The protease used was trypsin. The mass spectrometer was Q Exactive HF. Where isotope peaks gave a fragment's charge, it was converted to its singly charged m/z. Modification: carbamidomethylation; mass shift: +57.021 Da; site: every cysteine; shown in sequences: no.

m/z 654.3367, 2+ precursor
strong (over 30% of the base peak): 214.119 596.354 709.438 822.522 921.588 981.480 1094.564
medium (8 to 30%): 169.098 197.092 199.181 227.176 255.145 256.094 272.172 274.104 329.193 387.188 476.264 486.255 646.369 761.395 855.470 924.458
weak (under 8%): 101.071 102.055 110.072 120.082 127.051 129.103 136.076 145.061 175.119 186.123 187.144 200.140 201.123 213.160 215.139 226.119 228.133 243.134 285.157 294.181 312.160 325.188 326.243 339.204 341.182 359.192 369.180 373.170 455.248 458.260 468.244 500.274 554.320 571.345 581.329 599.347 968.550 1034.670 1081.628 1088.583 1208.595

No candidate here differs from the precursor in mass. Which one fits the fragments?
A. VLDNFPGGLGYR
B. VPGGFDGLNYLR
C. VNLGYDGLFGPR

Candidate C. Series b and y, matched ions: 3 for A, 2 for B and 10 for C.

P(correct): 90%
Labelled peaks:
y9: 981.480
b2: 214.119
y10: 1094.564
y6: 646.369
y7: 761.395
y8: 924.458
y2-NH3: 255.145
b2-NH3: 197.092
y3: 329.193
y4: 476.264
y2: 272.172
imm. Y: 136.076
y1: 175.119
imm. F: 120.082
a2: 186.123
int(NLG): 285.157